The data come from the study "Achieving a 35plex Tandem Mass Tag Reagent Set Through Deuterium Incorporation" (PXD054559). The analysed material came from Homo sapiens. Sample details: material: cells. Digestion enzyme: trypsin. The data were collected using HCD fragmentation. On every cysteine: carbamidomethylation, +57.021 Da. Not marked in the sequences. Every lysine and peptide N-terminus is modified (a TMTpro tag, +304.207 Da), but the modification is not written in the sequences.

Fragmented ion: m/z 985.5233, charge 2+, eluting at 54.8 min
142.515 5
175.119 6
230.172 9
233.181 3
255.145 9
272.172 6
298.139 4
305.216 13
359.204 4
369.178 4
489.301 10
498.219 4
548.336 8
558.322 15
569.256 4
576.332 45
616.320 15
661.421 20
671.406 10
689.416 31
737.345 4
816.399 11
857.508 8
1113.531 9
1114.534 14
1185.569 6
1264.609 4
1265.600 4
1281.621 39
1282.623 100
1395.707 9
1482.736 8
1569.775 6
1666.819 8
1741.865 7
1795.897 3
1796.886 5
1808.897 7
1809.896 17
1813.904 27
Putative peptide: PSSIPAPAEAEAWSPR
Posterior probability: 99%
Other contenders: nothing close
Mods: only the fixed ones
Precursor mass error: +4.6 ppm
Explained intensity: 53%
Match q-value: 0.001
From protein: Interleukin-1 receptor-associated kinase 1 (IRAK1, P51617)
Taxon: Homo sapiens
Measured neutral mass: 1969.032 Da
Order not fixed by the main ion series: P1-S2, P5-A6, P7-E9, A10-E11, A12-W13
What each peak is: y1 = 175.12, y2-NH3 = 255.15, y2 = 272.17, int(PAE) = 298.14, intact tag = 305.22, y3 = 359.20, int(APAE) = 369.18, b2 = 489.30, int(PAEAE) = 498.22, a3 = 548.34, b3-H2O = 558.32, int(PAEAEA) = 569.26, b3 = 576.33, y5 = 616.32, a4 = 661.42, b4-H2O = 671.41, b4 = 689.42, y7 = 816.40, b6 = 857.51, y10 = 1113.53, y12 = 1281.62